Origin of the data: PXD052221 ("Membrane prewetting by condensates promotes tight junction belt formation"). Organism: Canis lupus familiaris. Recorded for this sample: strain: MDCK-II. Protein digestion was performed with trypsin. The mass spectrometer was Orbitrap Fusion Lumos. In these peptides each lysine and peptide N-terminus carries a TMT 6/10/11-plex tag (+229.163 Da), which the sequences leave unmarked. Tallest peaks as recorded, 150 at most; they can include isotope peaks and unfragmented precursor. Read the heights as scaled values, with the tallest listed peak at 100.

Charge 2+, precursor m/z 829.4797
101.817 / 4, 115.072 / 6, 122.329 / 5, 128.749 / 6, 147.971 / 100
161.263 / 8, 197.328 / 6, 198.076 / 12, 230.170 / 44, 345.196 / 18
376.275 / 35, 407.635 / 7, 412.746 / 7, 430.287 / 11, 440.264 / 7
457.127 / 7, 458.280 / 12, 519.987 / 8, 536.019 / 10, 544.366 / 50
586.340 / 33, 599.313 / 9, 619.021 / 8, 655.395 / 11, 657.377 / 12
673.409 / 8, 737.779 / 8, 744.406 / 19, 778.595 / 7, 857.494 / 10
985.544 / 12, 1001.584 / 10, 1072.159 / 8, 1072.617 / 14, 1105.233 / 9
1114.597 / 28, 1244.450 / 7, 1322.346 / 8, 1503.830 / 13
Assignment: DLQASLQEPAK
Match probability: 0.99
Close rivals: none found
Modified residues: only the fixed ones
Monoisotopic mass: 1656.9452 Da
Error: -0.2 ppm
Intensity explained: 56%
Source protein: Islet cell autoantigen 1 (ICA1, A0A8C0NJI8)
Protein positions: 468-478
Organism: Canis lupus
Order taken from the database: P9-A10
Assignments: {"544.37": "y3", "230.17": "cleaved tag", "376.28": "y1", "586.34": "b3", "1114.60": "b8", "744.41": "b5", "345.20": "b1", "1072.62": "y8", "985.54": "b7", "657.38": "b4", "458.28": "b2", "430.29": "a2", "655.40": "y4-H2O", "1001.58": "y7", "857.49": "b6", "673.41": "y4", "440.26": "b2-H2O"}